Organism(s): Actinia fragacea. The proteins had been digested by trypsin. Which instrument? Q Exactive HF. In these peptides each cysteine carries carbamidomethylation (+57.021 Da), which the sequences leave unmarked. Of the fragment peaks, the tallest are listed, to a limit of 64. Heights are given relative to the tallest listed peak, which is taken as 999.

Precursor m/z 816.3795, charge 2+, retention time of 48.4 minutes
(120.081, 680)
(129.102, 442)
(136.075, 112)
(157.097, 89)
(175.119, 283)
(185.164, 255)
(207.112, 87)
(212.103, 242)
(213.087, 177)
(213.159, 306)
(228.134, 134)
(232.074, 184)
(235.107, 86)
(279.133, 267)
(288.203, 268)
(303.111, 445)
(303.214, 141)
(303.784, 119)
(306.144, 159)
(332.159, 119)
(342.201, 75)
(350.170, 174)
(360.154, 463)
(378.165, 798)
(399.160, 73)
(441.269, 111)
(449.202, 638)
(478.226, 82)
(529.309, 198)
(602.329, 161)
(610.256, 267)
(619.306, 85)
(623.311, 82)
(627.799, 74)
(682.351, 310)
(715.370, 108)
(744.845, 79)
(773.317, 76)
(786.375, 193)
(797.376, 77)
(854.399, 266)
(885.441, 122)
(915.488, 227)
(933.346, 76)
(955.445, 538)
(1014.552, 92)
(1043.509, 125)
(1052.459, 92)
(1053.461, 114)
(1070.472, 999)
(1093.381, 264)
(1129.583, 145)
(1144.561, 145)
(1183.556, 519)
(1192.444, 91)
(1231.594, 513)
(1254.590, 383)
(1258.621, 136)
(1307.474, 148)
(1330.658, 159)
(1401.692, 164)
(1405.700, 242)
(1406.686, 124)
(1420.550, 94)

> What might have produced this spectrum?
[Acetyl]-TSFAIDTGDSYEKR
Reliability: secure

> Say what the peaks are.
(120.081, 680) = F immonium
(129.102, 442) = ?
(136.075, 112) = Y immonium
(157.097, 89) = ?
(175.119, 283) = y1
(185.164, 255) = ?
(207.112, 87) = internal-SF-CO
(212.103, 242) = ?
(213.087, 177) = b2-H2O
(213.159, 306) = ?
(228.134, 134) = ?
(232.074, 184) = ?
(235.107, 86) = internal-SF
(279.133, 267) = ?
(288.203, 268) = ?
(303.111, 445) = ?
(303.214, 141) = y2
(303.784, 119) = ?
(306.144, 159) = internal-SFA
(332.159, 119) = ?
(342.201, 75) = ?
(350.170, 174) = a3
(360.154, 463) = b3-H2O
(378.165, 798) = b3
(399.160, 73) = ?
(441.269, 111) = ?
(449.202, 638) = b4
(478.226, 82) = y8++
(529.309, 198) = ?
(602.329, 161) = ?
(610.256, 267) = ?
(619.306, 85) = ?
(623.311, 82) = ?
(627.799, 74) = y11++
(682.351, 310) = y5
(715.370, 108) = ?
(744.845, 79) = y13++
(773.317, 76) = ?
(786.375, 193) = ?
(797.376, 77) = y6
(854.399, 266) = y7
(885.441, 122) = ?
(915.488, 227) = ?
(933.346, 76) = ?
(955.445, 538) = y8
(1014.552, 92) = ?
(1043.509, 125) = ?
(1052.459, 92) = y9-H2O
(1053.461, 114) = y9-H2O iso1
(1070.472, 999) = y9
(1093.381, 264) = ?
(1129.583, 145) = ?
(1144.561, 145) = ?
(1183.556, 519) = y10
(1192.444, 91) = ?
(1231.594, 513) = ?
(1254.590, 383) = y11
(1258.621, 136) = ?
(1307.474, 148) = ?
(1330.658, 159) = ?
(1401.692, 164) = ?
(1405.700, 242) = ?
(1406.686, 124) = ?
(1420.550, 94) = ?

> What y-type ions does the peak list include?
y1, y2, y5, y6, y7, y8, y9, y10, y11 and y13.

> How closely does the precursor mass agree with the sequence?
The calculated m/z comes out at 816.3810, for an error of -1.9 ppm.

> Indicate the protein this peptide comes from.
Histamine N-methyltransferase-like (LOC116288031, A0A6P8H567, Actinia tenebrosa), residues 2 to 15.

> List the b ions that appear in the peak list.
b3 and b4.